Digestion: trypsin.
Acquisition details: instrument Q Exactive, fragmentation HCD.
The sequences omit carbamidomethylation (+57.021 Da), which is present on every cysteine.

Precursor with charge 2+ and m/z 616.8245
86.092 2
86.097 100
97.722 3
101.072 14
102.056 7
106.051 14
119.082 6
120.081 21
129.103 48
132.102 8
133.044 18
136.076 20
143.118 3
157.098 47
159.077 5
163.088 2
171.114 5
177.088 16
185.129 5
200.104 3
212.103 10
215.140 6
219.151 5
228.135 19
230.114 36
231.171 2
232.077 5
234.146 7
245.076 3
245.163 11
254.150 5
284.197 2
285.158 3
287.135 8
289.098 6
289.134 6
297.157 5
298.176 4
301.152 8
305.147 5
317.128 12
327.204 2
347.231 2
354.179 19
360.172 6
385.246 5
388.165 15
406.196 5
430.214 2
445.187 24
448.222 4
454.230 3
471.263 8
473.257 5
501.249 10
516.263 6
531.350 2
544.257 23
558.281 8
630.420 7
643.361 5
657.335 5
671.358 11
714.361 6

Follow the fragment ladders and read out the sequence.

The precursor has m/z 616.8245 and charge 2+, which gives a neutral mass of 1231.634 Da.

y fragments, read from the C-terminus, starting with one water and one proton (19.018):
y1 106.051: +87.033 = S
y2 177.088: +71.037 = A
y3 305.147: +128.059 = Q
y4 406.196: +101.049 = T
Going from the last y ion to the whole peptide (MH+): 826.45 = a gap of unknown composition

b ions: N-terminus first, starting mass one proton (1.007):
b? 157.098: +156.091 = possibly R, or G + V
b? 228.135: +71.037 = A
b? 388.165: +160.030 = C(+57.02)
b? 445.187: +57.022 = G
b? 544.257: +99.070 = V
b? 657.335: +113.078 = L/I
b? 714.361: +57.026 = G

Across the two ladders, b 714.361 to the complement of y 406.196: 113.09 = L/I

Reading, N- to C-terminus: <gap 156.091>ACGVLGLTQAS (unresolved stretches are given as masses). I and L are not distinguished.

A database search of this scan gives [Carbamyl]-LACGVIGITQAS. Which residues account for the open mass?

- [Carbamyl]-L: calculated 156.090, observed 156.091
Total: 1231.623 Da calculated, 1231.634 Da from the precursor.

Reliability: 0.90
Interpreted peaks: L/I immonium 86.097 | Q immonium 101.072 | y1 106.051 | a1 129.103 | C(cam) immonium 133.044 | internal IG-CO 143.118 | b1 157.098 | y2-H2O 159.077 | internal IG 171.114 | y2 177.088 | internal QA 200.104 | internal TQ-H2O 212.103 | internal IT 215.140 | b2 228.135 | internal TQ 230.114 | internal AC 232.077 | internal IGI 284.197 | y3-H2O 287.135 | internal ACG 289.098 | internal TQA 301.152 | y3 305.147 | internal CGV 317.128 | internal GVIG 327.204 | a3 360.172 | internal IGIT 385.246 | b3 388.165 | y4 406.196 | internal CGVI 430.214 | b4 445.187 | a5 516.263 | b5 544.257 | y6-H2O 558.281 | b6 657.335 | b7 714.361